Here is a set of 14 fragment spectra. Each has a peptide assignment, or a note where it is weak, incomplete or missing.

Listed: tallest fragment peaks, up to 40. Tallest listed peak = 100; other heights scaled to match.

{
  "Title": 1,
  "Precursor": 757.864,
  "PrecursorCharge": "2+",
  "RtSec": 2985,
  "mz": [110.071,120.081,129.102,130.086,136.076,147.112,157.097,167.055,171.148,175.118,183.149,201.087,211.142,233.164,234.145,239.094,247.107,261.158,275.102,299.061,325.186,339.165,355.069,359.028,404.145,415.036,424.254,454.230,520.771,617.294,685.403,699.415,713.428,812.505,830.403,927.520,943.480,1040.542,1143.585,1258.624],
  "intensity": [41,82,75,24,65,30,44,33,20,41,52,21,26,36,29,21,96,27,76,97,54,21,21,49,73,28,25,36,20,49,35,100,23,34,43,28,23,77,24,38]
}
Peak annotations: 129.10 y(1)-H2O, 130.09 y(1)-NH3, 136.08 immonium Y, 147.11 y(1), 234.15 y(2), 247.11 a(2), 275.10 b(2), 325.19 internal PLN, 404.15 b(3), 424.25 internal PLNV, 454.23 y(4), 520.77 y(9)²⁺, 617.29 y(5), 830.40 y(7), 943.48 y(8), 1040.54 y(9)
Match: [-17.0265]-QYEAPLNVYGYSK
Match probability: 0.99
Cleavages seen: 9 of 12; Order not shown by the fragments: Q1-Y2, N7-V8, G10-Y11

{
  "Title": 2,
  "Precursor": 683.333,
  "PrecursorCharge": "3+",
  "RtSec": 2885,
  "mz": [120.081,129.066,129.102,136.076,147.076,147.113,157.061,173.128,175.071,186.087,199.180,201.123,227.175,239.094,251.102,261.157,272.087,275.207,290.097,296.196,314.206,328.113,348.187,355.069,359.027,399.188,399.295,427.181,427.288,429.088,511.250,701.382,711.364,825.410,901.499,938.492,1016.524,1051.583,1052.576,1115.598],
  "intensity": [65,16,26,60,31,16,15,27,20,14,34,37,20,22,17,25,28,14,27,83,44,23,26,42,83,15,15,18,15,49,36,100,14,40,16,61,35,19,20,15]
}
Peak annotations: 120.08 immonium F, 129.10 y(1)-H2O, 136.08 immonium Y, 147.08 a(2), 147.11 y(1), 157.06 b(2)-H2O, 175.07 b(2), 272.09 b(3)-H2O, 275.21 y(2), 290.10 b(3), 328.11 internal PDD, 427.18 internal VPDD, 701.38 y(6), 901.50 y(8), 1016.52 y(9), 1115.60 y(10)
Match: SSDYYGLFVDTVPDDVKK
Match probability: 0.90
Cleavages seen: 8 of 17; Order not shown by the fragments: Y4-F8, T11-V12, P13-V16

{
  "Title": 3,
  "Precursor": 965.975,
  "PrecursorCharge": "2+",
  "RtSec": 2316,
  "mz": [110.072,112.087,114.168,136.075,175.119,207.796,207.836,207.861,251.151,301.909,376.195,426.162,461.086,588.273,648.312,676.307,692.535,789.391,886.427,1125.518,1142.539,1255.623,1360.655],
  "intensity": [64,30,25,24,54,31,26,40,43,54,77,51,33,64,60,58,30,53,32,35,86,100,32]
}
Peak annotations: 110.07 immonium H, 112.09 immonium R-NH3, 136.08 immonium Y, 175.12 y(1), 251.15 internal LH, 376.20 y(3), 426.16 b(3), 588.27 y(5), 648.31 a(5), 676.31 b(5), 789.39 b(6), 886.43 y(9), 1125.52 y(11)-NH3, 1142.54 y(11), 1255.62 y(12)
Match: FYDLHIQQGAGLPDSNR
Match probability: 0.90
Cleavages seen: 7 of 16; Order not shown by the fragments: F1-D3, L4-H5, G9-L12, P13-D14, S15-N16

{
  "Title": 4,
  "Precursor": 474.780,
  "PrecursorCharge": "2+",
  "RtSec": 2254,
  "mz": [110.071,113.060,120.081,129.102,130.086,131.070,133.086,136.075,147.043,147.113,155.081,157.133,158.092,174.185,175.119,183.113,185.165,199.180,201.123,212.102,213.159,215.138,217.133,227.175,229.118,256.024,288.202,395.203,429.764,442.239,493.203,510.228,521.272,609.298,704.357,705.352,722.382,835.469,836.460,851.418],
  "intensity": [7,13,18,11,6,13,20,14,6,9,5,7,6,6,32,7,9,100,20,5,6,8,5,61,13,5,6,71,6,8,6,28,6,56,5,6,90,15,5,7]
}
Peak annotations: 136.08 immonium Y, 158.09 y(1)-NH3, 175.12 y(1), 185.17 internal IV-CO, 199.18 a(2), 213.16 internal IV, 227.18 b(2), 395.20 y(3), 493.20 y(4)-NH3, 510.23 y(4), 609.30 y(5), 705.35 y(6)-NH3, 722.38 y(6), 835.47 y(7)
Match: LLIVDGYR
Match probability: 0.99
Cleavages seen: 6 of 7; Order not shown by the fragments: G6-Y7

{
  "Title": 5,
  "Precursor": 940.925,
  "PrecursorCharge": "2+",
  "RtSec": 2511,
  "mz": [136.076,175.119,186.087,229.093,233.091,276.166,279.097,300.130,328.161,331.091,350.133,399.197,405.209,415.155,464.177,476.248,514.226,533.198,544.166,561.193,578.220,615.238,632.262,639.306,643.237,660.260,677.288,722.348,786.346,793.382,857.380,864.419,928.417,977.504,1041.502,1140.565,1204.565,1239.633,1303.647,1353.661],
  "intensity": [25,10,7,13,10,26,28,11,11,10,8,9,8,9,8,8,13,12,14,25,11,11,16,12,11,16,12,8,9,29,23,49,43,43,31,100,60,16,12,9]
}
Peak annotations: 136.08 immonium Y, 175.12 y(1), 186.09 internal AN, 229.09 internal NN, 276.17 y(2), 279.10 b(2), 300.13 internal ANN, 328.16 internal NNV, 350.13 b(3), 399.20 internal ANNV, 405.21 y(3), 415.16 internal DANN, 464.18 b(4), 476.25 y(4), 561.19 b(5)-NH3, 578.22 b(5), 639.31 y(5), 660.26 b(6)-NH3, 677.29 b(6), 722.35 y(6)-CH4SO, 786.35 y(6), 793.38 y(7)-CH4SO, 857.38 y(7), 864.42 y(8)-CH4SO, 928.42 y(8), 977.50 y(9)-CH4SO, 1041.50 y(9), 1140.57 y(10)-CH4SO, 1204.57 y(10), 1239.63 y(11)-CH4SO, 1303.65 y(11)
Match: YDANNVYLAAM[+15.9949]YAETR
Match probability: 0.99
Cleavages seen: 14 of 15; Order not shown by the fragments: Y1-D2

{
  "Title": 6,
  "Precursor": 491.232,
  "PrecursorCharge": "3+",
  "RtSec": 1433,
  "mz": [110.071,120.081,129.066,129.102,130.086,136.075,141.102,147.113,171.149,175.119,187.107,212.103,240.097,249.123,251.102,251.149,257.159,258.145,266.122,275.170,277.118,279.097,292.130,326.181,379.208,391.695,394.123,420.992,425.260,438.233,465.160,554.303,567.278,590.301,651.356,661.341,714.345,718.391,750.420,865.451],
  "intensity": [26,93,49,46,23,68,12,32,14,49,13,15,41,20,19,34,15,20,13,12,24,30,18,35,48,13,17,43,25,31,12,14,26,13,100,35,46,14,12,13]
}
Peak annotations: 110.07 immonium H, 136.08 immonium Y, 175.12 y(1), 240.10 b(2)-H2O, 326.18 y(5)²⁺, 394.12 internal DYD, 425.26 y(3), 465.16 internal ADYD, 554.30 y(4), 651.36 y(5), 750.42 y(6), 865.45 y(7)
Match: EQADYDVPEHLR
Match probability: 0.99
Cleavages seen: 6 of 11; Order not shown by the fragments: E1-Y5, H10-L11

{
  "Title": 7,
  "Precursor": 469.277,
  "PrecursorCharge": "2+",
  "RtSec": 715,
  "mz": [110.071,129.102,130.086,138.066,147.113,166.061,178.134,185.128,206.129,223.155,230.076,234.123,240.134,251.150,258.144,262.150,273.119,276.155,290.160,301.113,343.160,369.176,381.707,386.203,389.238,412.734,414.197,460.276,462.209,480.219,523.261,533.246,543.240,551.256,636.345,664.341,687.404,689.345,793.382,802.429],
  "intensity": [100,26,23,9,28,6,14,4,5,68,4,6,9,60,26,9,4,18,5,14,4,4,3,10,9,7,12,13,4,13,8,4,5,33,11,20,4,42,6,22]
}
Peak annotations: 110.07 immonium H, 129.10 y(1)-H2O, 130.09 y(1)-NH3, 147.11 y(1), 223.16 a(2), 251.15 b(2), 258.14 y(2)-H2O, 276.16 y(2), 412.73 y(7)²⁺, 460.28 precursor-H2O²⁺, 687.40 y(6)
Match: LHQLVAEK
Match probability: 0.95
Cleavages seen: 4 of 7; Order not shown by the fragments: Q3-A6

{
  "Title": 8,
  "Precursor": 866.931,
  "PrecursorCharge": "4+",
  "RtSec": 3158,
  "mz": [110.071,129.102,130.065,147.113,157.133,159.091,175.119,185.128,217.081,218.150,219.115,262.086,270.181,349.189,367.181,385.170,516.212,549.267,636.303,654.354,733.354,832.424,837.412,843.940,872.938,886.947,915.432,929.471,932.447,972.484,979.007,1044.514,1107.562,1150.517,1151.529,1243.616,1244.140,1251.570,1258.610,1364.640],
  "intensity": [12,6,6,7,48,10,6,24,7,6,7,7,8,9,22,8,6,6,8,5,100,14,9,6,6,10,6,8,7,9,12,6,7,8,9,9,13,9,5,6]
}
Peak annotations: 110.07 immonium H, 129.10 y(1)-H2O, 147.11 y(1), 157.13 a(2), 159.09 immonium W, 185.13 b(2), 217.08 internal SE, 218.15 y(2), 262.09 internal GGM[+15.9949], 349.19 y(3), 367.18 y(7)²⁺, 385.17 internal PSAE, 516.21 internal PSAEM, 549.27 y(5), 636.30 y(6), 733.35 y(7), 832.42 y(8), 872.94 b(17)²⁺, 929.47 b(18)²⁺, 972.48 y(10)-CH4SO, 979.01 b(19)²⁺, 1107.56 b(21)²⁺, 1150.52 y(12), 1151.53 y(12) 13C, 1243.62 b(25)²⁺, 1251.57 y(13), 1258.61 y(14)-CH4SO
Match: ALSEQGISAEHLAQATHLVWATGGGM[+15.9949]VPSAEMAK
Match probability: 0.90
Cleavages seen: 14 of 33; Order not shown by the fragments: A1-L2, S3-H17, W20-A21, A30-E31

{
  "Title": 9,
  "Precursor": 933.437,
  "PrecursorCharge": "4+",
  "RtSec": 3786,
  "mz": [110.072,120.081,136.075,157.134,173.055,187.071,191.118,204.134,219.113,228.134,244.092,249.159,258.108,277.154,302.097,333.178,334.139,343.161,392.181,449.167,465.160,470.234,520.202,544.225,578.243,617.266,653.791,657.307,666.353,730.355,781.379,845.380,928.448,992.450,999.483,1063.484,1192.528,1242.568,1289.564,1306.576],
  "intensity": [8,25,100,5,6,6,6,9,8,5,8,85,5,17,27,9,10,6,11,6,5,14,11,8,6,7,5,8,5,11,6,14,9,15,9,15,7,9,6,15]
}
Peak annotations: 110.07 immonium H, 120.08 immonium F, 136.08 immonium Y, 173.06 internal DG, 187.07 internal GE, 191.12 internal FA-CO, 204.13 y(2), 219.11 internal FA, 228.13 internal LN, 244.09 internal NE, 249.16 a(2), 258.11 internal EQ, 277.15 b(2), 302.10 internal DGE, 333.18 y(3), 334.14 internal GEF, 343.16 internal LND, 392.18 b(3), 449.17 internal DGEF, 470.23 y(4), 578.24 b(5), 617.27 y(5), 653.79 y(11)²⁺, 666.35 y(6)-CH4SO, 730.36 y(6), 781.38 y(7)-CH4SO, 845.38 y(7), 928.45 y(8)-CH4SO, 992.45 y(8), 999.48 y(9)-CH4SO, 1063.48 y(9), 1192.53 y(10), 1242.57 y(11)-CH4SO, 1306.58 y(11)
Match: YLDGEFALNDFITHTM[+15.9949]GLEQINEAFDLM[+15.9949]HEGK
Match probability: 0.90
Cleavages seen: 13 of 31; Order not shown by the fragments: Y1-L2, G4-E5, F6-I21, G31-K32

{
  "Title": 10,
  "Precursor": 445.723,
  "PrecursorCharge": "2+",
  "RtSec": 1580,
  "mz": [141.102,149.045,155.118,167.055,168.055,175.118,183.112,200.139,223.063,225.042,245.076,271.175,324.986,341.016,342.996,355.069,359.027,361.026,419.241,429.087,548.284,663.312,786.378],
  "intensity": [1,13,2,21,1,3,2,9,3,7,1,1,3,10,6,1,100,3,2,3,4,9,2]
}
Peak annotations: 175.12 y(1), 200.14 a(2), 271.18 y(2)-NH3, 419.24 y(3), 548.28 y(4), 663.31 y(5)
Match: NIDEMIR
Match probability: 0.45
Competing matches: NIDEMLR, 0.45

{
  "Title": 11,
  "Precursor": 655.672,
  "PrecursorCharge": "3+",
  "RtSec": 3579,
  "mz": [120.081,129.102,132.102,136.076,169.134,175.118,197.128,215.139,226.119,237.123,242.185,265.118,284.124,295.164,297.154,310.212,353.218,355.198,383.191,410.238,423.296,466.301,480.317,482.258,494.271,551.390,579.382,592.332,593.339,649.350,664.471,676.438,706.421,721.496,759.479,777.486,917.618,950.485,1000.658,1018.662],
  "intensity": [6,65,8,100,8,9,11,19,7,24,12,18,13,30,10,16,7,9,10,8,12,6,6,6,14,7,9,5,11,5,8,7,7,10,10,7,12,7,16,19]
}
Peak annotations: 120.08 immonium F, 136.08 immonium Y, 175.12 y(1), 215.14 a(2), 284.12 internal PAD, 383.19 internal PADV, 482.26 internal PADVV, 494.27 y(4), 593.34 y(5), 706.42 y(6), 950.49 y(8)
Match: EIPADVVYQDELVTAFR
Match probability: 0.90
Cleavages seen: 5 of 16; Order not shown by the fragments: E1-Q9, D10-E11, T14-F16

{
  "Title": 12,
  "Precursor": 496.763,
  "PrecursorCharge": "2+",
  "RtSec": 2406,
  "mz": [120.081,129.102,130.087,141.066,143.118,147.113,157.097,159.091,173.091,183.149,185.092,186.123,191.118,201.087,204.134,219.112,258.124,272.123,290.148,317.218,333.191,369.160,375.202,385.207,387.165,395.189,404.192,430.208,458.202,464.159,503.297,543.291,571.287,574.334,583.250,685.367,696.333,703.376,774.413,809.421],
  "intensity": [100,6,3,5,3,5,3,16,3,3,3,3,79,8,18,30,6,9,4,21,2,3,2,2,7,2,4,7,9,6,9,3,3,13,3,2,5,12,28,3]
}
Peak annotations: 120.08 immonium F, 129.10 y(1)-H2O, 130.09 y(1)-NH3, 147.11 y(1), 159.09 immonium W, 173.09 internal AE-CO, 186.12 y(2)-H2O, 191.12 a(2), 201.09 internal AE, 204.13 y(2), 219.11 b(2), 258.12 internal AW, 272.12 internal AEA, 290.15 b(3), 317.22 y(3), 387.17 internal EAW, 458.20 internal AEAW, 503.30 y(4), 574.33 y(5), 685.37 y(6)-H2O, 703.38 y(6), 774.41 y(7)
Match: AFAEAWLGK
Match probability: 0.99
Cleavages seen: 7 of 8; Order not shown by the fragments: A1-F2

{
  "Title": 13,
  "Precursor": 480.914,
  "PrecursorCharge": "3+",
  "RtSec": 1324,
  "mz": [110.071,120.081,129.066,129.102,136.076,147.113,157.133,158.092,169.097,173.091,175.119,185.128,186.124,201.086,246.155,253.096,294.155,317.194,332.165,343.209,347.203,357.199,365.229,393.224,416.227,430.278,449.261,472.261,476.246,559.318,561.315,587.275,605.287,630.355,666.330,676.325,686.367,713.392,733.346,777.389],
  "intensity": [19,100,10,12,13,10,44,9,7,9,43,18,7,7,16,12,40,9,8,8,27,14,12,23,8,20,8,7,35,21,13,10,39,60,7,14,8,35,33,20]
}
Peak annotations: 110.07 immonium H, 120.08 immonium F, 129.07 internal GA, 129.10 a(2), 158.09 y(1)-NH3, 169.10 internal PA, 173.09 internal TA, 175.12 y(1), 201.09 internal AE, 246.16 y(2), 294.16 b(3), 347.20 y(3), 365.23 a(4), 393.22 b(4), 472.26 b(5)-H2O, 476.25 y(4), 561.32 b(6), 587.28 y(5)-H2O, 605.29 y(5), 676.33 y(6), 733.35 y(7)
Match: VGHVPAFGAEETAR
Match probability: 0.99
Cleavages seen: 10 of 13; Order not shown by the fragments: V1-H3, P5-A6

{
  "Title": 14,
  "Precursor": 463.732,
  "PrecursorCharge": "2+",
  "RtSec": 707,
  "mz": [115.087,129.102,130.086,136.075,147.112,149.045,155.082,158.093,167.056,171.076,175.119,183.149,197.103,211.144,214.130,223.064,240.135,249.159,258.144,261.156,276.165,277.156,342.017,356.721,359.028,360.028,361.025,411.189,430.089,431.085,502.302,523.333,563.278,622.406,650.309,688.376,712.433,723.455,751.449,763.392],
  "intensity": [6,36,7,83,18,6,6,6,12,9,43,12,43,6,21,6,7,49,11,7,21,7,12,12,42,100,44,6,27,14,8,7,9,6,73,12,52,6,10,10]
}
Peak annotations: 136.08 immonium Y, 158.09 y(1)-NH3, 175.12 y(1), 249.16 a(2), 276.17 y(2), 277.16 b(2), 563.28 y(5), 650.31 y(6), 763.39 y(7)
Match: YLSTGETR
Match probability: 0.98
Cleavages seen: 5 of 7; Order not shown by the fragments: T4-E6

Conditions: Enzyme: trypsin. MS2 spectra: HCD, acquired on Q Exactive.